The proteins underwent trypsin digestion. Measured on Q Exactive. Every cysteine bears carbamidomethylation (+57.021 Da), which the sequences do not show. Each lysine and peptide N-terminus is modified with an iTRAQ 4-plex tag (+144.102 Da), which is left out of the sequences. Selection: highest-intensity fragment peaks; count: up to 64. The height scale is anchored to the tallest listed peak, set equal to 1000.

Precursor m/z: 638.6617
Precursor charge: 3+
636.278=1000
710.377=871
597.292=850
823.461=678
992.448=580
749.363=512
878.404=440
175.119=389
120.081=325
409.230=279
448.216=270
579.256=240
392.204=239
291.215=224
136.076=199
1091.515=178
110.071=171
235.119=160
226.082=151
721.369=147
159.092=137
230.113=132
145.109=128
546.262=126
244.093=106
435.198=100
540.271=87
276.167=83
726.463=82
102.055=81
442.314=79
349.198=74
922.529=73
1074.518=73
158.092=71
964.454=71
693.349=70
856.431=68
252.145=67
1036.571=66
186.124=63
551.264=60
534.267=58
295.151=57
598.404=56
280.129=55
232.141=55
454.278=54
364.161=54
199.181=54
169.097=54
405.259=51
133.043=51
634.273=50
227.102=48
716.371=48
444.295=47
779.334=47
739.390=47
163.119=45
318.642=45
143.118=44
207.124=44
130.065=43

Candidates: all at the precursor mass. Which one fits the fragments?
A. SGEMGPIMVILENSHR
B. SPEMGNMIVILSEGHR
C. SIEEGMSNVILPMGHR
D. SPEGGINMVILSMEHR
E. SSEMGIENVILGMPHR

Which one? E, SSEMGIENVILGMPHR. b and y ions matched in the spectrum: 2 for A, 2 for B, 10 for C, 2 for D and 16 for E.

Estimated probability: 0.99
Annotated peaks: E immonium at 102.055, H immonium at 110.071, cleaved tag at 145.109, y1-NH3 at 158.092, y1 at 175.119, int(PH-CO) at 207.124, int(EN-H2O) at 226.082, b1 at 232.141, int(PH) at 235.119, int(EN) at 244.093, y2-NH3 at 295.151, y3-NH3 at 392.204, y3 at 409.230, b3 at 448.216, y4 at 540.271, a4 at 551.264, b4 at 579.256, y5 at 597.292, b5 at 636.278, y6-NH3 at 693.349, y6 at 710.377, a6 at 721.369, b6 at 749.363, y7 at 823.461, b7 at 878.404, y8 at 922.529, a8 at 964.454, b8 at 992.448, y9 at 1036.571, b9 at 1091.515